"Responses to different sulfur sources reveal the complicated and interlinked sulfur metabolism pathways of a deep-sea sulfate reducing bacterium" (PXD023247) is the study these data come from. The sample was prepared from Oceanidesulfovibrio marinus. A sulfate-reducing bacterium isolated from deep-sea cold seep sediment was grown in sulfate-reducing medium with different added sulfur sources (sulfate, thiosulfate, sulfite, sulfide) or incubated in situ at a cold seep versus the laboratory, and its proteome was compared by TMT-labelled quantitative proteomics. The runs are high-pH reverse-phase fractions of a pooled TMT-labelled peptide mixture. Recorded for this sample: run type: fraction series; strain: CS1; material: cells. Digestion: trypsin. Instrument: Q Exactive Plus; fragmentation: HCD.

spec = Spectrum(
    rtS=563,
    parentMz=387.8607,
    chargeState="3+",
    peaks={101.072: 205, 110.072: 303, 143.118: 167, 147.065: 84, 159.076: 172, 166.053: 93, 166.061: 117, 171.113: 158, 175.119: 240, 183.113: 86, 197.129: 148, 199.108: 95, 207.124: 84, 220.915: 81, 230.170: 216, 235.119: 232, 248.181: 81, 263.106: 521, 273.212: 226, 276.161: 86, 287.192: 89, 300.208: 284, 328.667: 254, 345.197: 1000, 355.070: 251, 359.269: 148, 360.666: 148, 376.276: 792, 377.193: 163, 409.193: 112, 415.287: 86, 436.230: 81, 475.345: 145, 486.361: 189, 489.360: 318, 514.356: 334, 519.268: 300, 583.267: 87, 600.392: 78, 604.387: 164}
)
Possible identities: {"[TMT6plex]-DPHM[Oxidation]FNR": 0.99}
Mods: a TMT 6/10/11-plex tag on the N-terminus and oxidation on M4
Elemental formula: C47[13C]4H77N14[15N]O14S
Calculated mass: 1160.5600 Da
Matched intensity: 34%
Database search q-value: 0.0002
Protein match: Tetratricopeptide repeat protein (DQK91_15020, A0A6P1ZE75)
Observed mass: 1160.560 Da
Interpreted peaks: 345.197 b1, 110.072 imm H, 519.268 y4-CH4SO, 328.667 y5-CH4SO++, 175.119 y1, 230.170 intact tag, 377.193 y6-CH4SO++, 360.666 y5++, 409.193 y6++, 583.267 y4, 436.230 y3